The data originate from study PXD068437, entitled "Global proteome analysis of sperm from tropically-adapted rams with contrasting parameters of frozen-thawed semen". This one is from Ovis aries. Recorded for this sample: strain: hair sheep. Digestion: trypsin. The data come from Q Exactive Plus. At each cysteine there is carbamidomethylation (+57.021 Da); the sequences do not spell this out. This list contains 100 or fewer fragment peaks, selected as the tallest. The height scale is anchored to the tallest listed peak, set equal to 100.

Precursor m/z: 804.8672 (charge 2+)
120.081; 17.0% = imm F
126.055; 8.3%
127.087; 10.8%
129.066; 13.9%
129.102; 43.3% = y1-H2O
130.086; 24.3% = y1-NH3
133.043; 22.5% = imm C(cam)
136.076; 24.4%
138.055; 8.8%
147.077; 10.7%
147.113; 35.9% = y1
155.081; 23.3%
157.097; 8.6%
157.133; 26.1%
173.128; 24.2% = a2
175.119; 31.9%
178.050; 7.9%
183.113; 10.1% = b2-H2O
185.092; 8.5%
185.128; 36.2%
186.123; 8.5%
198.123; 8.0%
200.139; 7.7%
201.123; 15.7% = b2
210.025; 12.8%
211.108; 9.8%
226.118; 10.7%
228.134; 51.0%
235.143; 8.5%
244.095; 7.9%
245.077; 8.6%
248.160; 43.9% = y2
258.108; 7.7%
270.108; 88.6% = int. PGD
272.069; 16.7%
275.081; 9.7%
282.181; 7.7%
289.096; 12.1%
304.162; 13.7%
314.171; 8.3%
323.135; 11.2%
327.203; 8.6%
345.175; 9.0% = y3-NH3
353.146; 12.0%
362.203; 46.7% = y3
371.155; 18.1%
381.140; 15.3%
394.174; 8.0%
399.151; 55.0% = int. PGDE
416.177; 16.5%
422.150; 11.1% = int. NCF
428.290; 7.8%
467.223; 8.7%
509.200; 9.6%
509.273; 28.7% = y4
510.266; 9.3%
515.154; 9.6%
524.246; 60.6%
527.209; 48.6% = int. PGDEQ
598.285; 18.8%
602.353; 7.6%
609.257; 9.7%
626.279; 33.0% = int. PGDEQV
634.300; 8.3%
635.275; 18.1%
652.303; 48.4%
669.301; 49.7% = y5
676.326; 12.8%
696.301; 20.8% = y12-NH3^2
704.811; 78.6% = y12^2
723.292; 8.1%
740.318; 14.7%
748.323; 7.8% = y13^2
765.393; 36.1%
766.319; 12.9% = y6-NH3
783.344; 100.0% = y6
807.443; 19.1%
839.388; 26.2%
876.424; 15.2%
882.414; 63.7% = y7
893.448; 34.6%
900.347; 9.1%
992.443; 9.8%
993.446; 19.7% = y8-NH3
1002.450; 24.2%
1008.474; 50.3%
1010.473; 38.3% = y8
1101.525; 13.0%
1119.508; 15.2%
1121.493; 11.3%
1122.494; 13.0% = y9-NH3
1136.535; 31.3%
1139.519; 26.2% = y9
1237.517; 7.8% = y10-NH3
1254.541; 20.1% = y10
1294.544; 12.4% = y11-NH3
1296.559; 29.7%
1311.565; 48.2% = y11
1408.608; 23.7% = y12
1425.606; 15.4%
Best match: LSPGDEQVNCFNTK [high, 99%]
Modifications: only the fixed ones; Formula: C67H105N19O25S; Monoisotopic mass: 1607.7250 Da; Precursor error: -3.2 ppm; Matched intensity: 50%; Backbone bonds with an ion: 13 of 13; Order taken from the database: none
Further peaks fit a co-eluting peptide: LAECQDQLQGYER, charge 2, m/z 805.37; its peaks: y1 175.12, b2 185.13, y2 304.16, b3 314.17, y3 467.22, y4 524.25, y5 652.30, y6 765.39, y7 893.45, y8 1008.47, y9 1136.54, y10 1296.56, y11 1425.61